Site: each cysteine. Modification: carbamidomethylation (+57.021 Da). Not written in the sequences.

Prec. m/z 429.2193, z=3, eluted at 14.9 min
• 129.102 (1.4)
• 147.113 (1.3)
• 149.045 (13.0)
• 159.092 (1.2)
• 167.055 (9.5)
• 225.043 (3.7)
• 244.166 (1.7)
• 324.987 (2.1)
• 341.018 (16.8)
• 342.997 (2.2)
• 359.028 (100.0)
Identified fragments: 147.113 -> y1 +K; 244.166 -> y2 +P; 129.102 -> y1-H2O
Likeliest peptide: CAMGVSSVIHPK (confidence 25%)
Measured neutral mass: 1284.636 Da

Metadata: The sample was sourced from Homo sapiens. Recorded for this sample: material: oocyte (single cell); time: metaphase II; treatment: in vitro maturation. The protease used was trypsin. Which instrument and fragmentation? Q Exactive HF and HCD.